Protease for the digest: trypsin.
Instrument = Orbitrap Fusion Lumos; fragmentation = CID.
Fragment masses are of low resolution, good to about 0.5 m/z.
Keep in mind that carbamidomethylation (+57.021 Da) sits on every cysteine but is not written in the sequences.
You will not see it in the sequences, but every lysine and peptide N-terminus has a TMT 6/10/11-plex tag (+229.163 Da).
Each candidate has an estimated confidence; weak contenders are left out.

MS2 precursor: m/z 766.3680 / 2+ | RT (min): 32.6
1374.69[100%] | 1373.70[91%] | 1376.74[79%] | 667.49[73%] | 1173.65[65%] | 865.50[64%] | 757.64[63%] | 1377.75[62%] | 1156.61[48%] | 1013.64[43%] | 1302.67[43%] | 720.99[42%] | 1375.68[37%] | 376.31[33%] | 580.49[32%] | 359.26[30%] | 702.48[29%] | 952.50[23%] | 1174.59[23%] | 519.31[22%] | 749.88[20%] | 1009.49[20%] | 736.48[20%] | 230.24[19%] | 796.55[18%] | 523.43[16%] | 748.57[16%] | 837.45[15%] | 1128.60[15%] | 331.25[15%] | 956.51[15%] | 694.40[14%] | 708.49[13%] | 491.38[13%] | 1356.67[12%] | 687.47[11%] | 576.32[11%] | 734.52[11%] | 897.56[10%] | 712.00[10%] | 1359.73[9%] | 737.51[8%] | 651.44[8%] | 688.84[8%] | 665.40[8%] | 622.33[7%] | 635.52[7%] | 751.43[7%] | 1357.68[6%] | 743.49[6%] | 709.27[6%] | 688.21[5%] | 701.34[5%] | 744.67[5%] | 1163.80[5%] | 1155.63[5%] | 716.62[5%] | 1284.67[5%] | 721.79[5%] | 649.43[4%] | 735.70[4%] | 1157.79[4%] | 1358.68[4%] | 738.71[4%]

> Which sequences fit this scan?
ECGCESGFK
Certainty: very strong

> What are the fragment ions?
{"y(4)": 667.49, "y(8)": 1173.65, "b(5)": 865.50, "precursor-18^2+": 757.64, "b(8)": 1156.61, "y(7)": 1013.64, "y(1)": 376.31, "y(3)": 580.49, "b(1)": 359.26, "b(6)": 952.50, "y(8) isotope": 1174.59, "b(2)": 519.31, "b(7)": 1009.49, "b(4)": 736.48, "y(5)": 796.55, "y(2)": 523.43, "a(5)": 837.45, "a(8)": 1128.60, "a(1)": 331.25, "y(6)": 956.51, "a(2)": 491.38, "b(3)": 576.32, "b(4) isotope": 737.51, "y(8)-18": 1155.63, "y(4)-18": 649.43, "b(8) isotope": 1157.79}

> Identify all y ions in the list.
y1, y2, y3, y4, y5, y6, y7 and y8.

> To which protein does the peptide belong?
Ankyrin repeat domain-containing protein 11 (ANKRD11, Q6UB99), residues 978 to 986.

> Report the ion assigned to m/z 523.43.
That's y(2) at m/z 523.43, in other words the last 2 residues (FK), charge 1+.

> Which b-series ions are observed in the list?
b1, b2, b3, b4, b5, b6, b7 and b8.